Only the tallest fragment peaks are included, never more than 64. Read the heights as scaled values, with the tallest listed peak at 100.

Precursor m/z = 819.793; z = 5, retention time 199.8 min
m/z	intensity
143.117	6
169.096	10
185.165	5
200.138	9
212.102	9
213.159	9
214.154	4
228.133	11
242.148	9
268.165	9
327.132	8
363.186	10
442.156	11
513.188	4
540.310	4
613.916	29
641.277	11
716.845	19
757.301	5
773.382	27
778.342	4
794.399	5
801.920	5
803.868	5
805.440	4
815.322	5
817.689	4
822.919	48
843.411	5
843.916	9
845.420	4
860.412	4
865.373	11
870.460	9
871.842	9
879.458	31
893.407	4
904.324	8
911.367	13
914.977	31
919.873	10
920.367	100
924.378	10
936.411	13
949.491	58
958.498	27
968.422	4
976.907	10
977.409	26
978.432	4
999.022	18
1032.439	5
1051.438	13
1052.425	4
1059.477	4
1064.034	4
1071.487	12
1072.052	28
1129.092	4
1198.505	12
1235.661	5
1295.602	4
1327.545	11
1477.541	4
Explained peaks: y3 +SEK at 363.186 | y5 +YD at 641.277 | y6 +H at 778.342 | y7 +S at 865.373 | y8 +A at 936.411 | y9 +D at 1051.438 | y10 +F at 1198.505 | y11 +Q[+0.9840] at 1327.545 | y13++ +DA at 757.301 | y15++ +ND at 871.842 | y16++ +P at 920.367 | y16+++ at 613.916 | y17++ +L at 976.907 | y22+++ at 817.689 | b2 +LV at 213.159 | b12 at 1295.602 | b13++ +H at 716.845 | b14++ +L at 773.382 | b15++ +V at 822.919 | b16++ +I at 879.458 | b17++ +A at 914.977 | b18++ +S at 958.498 | b20++ +VQ at 1072.052 | y16-H2O++ at 911.367 | y18-NH3++ at 1032.439 | b16-H2O++ at 870.460 | b18-H2O++ at 949.491 | b19-H2O++ at 999.022 | a2 at 185.165 | internal VQ-CO at 200.138 | internal PN at 212.102 | internal QL-CO at 214.154 | internal VQ at 228.133 | internal QL at 242.148 | internal PND at 327.132 | internal PNDD at 442.156
Possible identities: {"LVLGTHTSDEQNHLVIASVQLPNDDAQ[+0.9840]FDASHYDSEK": "90%", "LVLGTHTSDEQNHLVIASVQLPN[+0.9840]DDAQFDASHYDSEK": "10%"}
Too few site-determining ions to place the modification firmly.
PTMs: deamidation on Q27
Elemental formula: C176H268N48O65
Monoisotopic mass: 4093.9141 Da
Matched intensity: 78%
Taxon: Homo sapiens
Observed mass: 4093.929 Da

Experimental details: Material from Homo sapiens was analysed. Conditions of this sample: strain: U2OS; material: whole cell lysate; method: SILAC (light vs heavy arginine), Q Exactive Top10 DDA. Proteins were digested with trypsin. The peptide ions were fragmented by HCD.